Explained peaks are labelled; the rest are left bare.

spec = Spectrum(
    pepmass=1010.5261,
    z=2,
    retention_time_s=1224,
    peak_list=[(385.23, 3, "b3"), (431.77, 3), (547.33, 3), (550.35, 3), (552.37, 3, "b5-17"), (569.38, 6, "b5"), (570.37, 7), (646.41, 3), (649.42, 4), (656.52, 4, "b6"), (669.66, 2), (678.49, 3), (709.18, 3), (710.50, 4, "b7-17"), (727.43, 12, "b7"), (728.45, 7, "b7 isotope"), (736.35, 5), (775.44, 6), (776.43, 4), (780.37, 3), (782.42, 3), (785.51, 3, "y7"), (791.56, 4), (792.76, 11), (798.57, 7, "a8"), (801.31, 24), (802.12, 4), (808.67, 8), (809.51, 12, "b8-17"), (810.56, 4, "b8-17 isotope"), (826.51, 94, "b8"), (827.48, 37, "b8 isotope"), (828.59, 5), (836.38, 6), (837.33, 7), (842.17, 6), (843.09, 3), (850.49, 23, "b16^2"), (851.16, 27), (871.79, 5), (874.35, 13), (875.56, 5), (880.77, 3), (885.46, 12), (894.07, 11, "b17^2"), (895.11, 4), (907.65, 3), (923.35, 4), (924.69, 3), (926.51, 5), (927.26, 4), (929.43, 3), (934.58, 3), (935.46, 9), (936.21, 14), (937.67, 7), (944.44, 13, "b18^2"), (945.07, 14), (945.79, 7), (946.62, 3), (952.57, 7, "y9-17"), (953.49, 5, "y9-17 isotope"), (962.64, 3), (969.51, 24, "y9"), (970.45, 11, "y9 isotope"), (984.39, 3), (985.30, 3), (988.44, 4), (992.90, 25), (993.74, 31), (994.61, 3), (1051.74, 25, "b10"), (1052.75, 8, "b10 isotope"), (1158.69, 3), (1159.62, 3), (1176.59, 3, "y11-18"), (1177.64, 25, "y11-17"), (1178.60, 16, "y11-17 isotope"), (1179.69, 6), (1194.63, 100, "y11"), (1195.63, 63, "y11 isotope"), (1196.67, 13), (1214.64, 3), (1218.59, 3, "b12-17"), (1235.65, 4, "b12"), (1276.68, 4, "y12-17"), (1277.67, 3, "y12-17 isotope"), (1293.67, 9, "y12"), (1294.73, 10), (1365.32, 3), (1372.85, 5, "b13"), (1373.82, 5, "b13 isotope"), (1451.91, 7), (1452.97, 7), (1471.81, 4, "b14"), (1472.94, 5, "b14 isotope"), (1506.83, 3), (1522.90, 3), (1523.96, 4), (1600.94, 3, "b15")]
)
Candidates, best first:
1. KQQLASAVPQPSHVEVSTN: confident, 99%
Elemental formula: C86H142N26O30 | Calculated mass: 2019.0385 Da | Error: -0.4 ppm | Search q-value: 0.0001 | Species: Trypanosoma brucei

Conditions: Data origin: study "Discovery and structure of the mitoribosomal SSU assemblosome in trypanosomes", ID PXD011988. Species of origin: Trypanosoma brucei brucei TREU927. The proteins were cleaved with trypsin. Spectra were acquired on LTQ Orbitrap Elite. Fragments were measured at unit resolution, so match them within 0.5 m/z.